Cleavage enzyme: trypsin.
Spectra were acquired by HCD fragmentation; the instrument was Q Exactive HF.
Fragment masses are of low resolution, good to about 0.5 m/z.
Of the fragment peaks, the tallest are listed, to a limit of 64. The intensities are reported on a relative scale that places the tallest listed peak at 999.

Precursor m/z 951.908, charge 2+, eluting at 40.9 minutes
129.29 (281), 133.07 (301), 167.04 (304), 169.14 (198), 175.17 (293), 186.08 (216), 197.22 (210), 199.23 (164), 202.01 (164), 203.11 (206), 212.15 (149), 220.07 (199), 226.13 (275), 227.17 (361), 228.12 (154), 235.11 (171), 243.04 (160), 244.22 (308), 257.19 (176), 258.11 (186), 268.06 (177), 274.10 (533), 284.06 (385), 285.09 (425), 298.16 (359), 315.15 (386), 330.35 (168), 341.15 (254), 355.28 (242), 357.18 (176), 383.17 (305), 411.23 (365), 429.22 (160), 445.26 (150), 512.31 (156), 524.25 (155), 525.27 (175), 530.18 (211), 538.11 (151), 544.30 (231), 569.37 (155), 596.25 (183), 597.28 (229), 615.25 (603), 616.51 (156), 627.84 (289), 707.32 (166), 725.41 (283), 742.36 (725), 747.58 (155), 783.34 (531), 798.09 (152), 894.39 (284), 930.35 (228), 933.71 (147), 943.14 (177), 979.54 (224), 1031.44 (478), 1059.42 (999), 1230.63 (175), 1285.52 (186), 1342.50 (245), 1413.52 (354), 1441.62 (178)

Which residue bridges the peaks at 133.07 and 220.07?
Spacing 87.00 -> serine (S), residue mass 87.03.

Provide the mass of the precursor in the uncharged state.
1901.801 Da, where the mass equals 2 times (m/z − 1.00728).

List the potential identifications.
SRDNGPDGMEPEGVIESN
Certainty: 99%

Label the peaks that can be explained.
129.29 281 ?
133.07 301 y1
167.04 304 ?
169.14 198 ?
175.17 293 ?
186.08 216 ?
197.22 210 ?
199.23 164 ?
202.01 164 y2-H2O
203.11 206 y2-NH3
212.15 149 ?
220.07 199 y2
226.13 275 b2-H2O
227.17 361 b2-NH3
228.12 154 ?
235.11 171 ?
243.04 160 ?
244.22 308 b2
257.19 176 ?
258.11 186 ?
268.06 177 ?
274.10 533 ?
284.06 385 ?
285.09 425 ?
298.16 359 ?
315.15 386 ?
330.35 168 ?
341.15 254 b3-H2O
355.28 242 ?
357.18 176 ?
383.17 305 ?
411.23 365 ?
429.22 160 ?
445.26 150 a4
512.31 156 b5-H2O
524.25 155 ?
525.27 175 ?
530.18 211 b5
538.11 151 ?
544.30 231 y5-NH3
569.37 155 ?
596.25 183 ?
597.28 229 ?
615.25 603 ?
616.51 156 ?
627.84 289 ?
707.32 166 ?
725.41 283 b7-NH3
742.36 725 b7
747.58 155 ?
783.34 531 ?
798.09 152 ?
894.39 284 ?
930.35 228 b9
933.71 147 ?
943.14 177 parent-H2O^2
979.54 224 ?
1031.44 478 ?
1059.42 999 b10
1230.63 175 ?
1285.52 186 b12
1342.50 245 b13
1413.52 354 ?
1441.62 178 b14

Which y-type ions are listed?
y1 and y2.